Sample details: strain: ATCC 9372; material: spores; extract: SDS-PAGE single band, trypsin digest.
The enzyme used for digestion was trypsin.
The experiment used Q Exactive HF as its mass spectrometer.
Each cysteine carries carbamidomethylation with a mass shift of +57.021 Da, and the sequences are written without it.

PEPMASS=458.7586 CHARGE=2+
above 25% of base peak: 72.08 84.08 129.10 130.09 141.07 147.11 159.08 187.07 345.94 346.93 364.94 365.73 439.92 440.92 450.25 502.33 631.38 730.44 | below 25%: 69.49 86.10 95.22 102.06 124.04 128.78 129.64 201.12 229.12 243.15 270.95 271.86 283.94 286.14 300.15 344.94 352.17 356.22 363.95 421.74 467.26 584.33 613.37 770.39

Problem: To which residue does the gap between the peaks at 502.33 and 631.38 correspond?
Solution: The residue mass of glutamate (E) is 129.04, which matches the gap of 129.05.

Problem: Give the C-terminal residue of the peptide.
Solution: K (lysine).

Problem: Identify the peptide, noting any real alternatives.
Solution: GEVENKLK (confidence 0.99)

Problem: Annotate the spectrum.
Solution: 187.07 = b2 | 159.08 = a2 | 72.08 = V immonium | 129.10 = y1-H2O | 631.38 = y5 | 84.08 = K-NH3 immonium | 365.73 = y6²⁺ | 730.44 = y6 | 147.11 = y1 | 502.33 = y4 | 130.09 = y1-NH3 | 450.25 = precursor-NH3²⁺ | 102.06 = E immonium | 86.10 = L/I immonium | 286.14 = b3 | 201.12 = internal EV-CO | 243.15 = internal NK | 613.37 = y5-H2O | 229.12 = internal EV

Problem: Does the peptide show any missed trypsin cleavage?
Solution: The number of missed sites is 1: after K6.